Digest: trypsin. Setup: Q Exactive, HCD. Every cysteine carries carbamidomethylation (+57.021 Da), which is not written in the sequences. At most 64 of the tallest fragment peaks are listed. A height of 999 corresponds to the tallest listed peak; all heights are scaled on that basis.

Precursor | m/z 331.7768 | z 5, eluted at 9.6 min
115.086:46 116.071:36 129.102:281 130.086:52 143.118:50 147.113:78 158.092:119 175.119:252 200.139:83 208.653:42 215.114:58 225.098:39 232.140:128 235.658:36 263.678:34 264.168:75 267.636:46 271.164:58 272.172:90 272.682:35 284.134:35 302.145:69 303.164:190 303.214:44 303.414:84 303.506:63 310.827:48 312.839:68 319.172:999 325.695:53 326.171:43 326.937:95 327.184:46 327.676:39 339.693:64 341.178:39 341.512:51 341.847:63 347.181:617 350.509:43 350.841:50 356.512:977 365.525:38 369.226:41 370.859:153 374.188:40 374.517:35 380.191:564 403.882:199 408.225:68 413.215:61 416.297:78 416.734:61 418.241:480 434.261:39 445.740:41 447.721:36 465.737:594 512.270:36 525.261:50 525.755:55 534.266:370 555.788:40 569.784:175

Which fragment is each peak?
mz,ion
158.092,y1-NH3
175.119,y1
215.114,y2-NH3
232.140,y2
271.164,b4(2+)
302.145,y3-NH3
310.827,b7(3+)
319.172,y3
339.693,b5(2+)
356.512,b8(3+)
380.191,b9(3+)
408.225,b6(2+)
413.215,b10(3+)
418.241,y4
465.737,b7(2+)
525.261,b8-H2O(2+)
525.755,b8-NH3(2+)
534.266,b8(2+)
569.784,b9(2+)

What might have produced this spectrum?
{"RRVEHHDHAVVSGR": "90%"}

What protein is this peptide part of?
Apoptosis-inducing factor 1, mitochondrial (AIFM1, O95831), residues 450 to 463.

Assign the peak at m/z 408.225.
The identity of the m/z 408.225 peak is b6(2+): the first 6 residues (RRVEHH), charge 2+.

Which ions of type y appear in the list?
y1, y2, y3 and y4.